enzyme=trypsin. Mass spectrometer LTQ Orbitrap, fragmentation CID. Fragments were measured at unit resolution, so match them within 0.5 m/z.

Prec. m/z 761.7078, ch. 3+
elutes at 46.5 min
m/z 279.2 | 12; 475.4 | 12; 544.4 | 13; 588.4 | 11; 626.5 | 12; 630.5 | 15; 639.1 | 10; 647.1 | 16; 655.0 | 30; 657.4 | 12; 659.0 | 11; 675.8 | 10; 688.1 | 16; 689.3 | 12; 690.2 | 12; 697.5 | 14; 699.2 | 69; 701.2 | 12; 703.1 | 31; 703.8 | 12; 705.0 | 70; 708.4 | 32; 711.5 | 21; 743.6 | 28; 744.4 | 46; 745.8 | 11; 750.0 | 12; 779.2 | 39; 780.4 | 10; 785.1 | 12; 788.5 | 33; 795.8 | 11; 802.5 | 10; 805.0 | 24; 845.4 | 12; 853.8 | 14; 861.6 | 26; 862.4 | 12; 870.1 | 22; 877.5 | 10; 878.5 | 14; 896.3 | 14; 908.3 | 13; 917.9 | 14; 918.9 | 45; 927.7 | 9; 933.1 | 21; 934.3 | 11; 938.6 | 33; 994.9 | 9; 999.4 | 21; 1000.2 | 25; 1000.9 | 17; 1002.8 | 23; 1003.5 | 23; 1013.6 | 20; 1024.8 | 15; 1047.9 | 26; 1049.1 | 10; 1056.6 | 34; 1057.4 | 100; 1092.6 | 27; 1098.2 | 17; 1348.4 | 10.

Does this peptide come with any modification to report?
No, nothing to report.

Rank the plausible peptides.
AVPFIEGYLNGETIAYHEPY
Confidence: 0.99
Other possibilities: none close

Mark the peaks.
y2 (279.2); b6 (657.4); y12^2 (703.8); y5 (708.4); y6 (779.2); b15^2 (788.5); b8 (877.5); y15^2 (878.5); b17^2 (938.6); y18^2 (1057.4)